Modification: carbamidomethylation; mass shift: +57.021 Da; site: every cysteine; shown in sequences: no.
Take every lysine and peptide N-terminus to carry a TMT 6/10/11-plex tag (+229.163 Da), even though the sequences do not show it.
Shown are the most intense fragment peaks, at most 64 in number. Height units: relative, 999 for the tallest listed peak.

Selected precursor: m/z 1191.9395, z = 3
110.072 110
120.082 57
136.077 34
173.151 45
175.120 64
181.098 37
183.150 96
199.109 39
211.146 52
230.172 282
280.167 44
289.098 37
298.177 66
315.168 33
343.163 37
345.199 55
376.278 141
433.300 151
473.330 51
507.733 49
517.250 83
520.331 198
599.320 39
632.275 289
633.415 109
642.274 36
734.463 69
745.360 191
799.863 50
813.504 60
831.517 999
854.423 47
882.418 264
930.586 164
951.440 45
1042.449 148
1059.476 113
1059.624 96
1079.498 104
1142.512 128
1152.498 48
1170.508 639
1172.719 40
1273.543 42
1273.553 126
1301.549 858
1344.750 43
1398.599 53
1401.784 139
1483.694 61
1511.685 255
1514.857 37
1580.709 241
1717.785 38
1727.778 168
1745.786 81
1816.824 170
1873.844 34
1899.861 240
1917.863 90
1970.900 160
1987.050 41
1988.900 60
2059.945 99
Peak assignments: 831.517 is y6 | 1301.549 is b9 | 1170.508 is b8 | 632.275 is b4 | 230.172 is cleaved tag | 882.418 is b6 | 1511.685 is b11 | 1580.709 is b12-H2O | 1899.861 is b15-H2O | 520.331 is y3 | 745.360 is b5 | 1816.824 is b14 | 1727.778 is b13-H2O | 930.586 is y7 | 1970.900 is b16-H2O | 433.300 is y2 | 1042.449 is b7 | 376.278 is y1 | 1401.784 is y12 | 1142.512 is a8 | 1273.553 is a9 | 110.072 is immonium H | 633.415 is y4 | 2059.945 is b17 | 1059.624 is y8 | 183.150 is int PI-CO | 1917.863 is b15 | 517.250 is b3 | 1745.786 is b13 | 734.463 is y5 | 298.177 is int PIS | 1483.694 is a11 | 1988.900 is b16 | 813.504 is y6-H2O | 120.082 is immonium F | 345.199 is b1 | 1398.599 is b10 | 211.146 is int PI | 799.863 is b12++ | 1152.498 is b8-H2O | 854.423 is a6 | 280.167 is int PIS-H2O | 1344.750 is y11 | 1172.719 is y9 | 199.109 is int PT | 1717.785 is a13 | 289.098 is int CQ | 343.163 is int LGGD | 181.098 is int PT-H2O | 1514.857 is y13 | 642.274 is b9-H2O++ | 315.168 is int ATAA
Assignment: DGDDLHCQMPISFATAALGGDLEVPTLSGK (99%)
Theoretical neutral mass: 3572.7897 Da
Precursor mass error: +2.0 ppm
Intensity explained: 92%
Bonds covered: 27 of 29
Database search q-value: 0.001
Species: Cupriavidus necator
Observed mass: 3572.797 Da
Order not fixed by the main ion series: G2-D3, G20-D21

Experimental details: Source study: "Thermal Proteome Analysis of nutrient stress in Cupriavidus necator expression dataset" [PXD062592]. Species sampled: Cupriavidus necator H16. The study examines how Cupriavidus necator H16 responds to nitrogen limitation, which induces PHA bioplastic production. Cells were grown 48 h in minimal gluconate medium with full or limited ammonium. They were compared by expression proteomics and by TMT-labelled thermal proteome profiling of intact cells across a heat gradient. Sample details: strain: H16; material: cells. Proteolysis: trypsin. The experiment used Q Exactive as its mass spectrometer. Peaks come from MaxQuant's processed lists, in which most multiply charged fragments are given as 1+.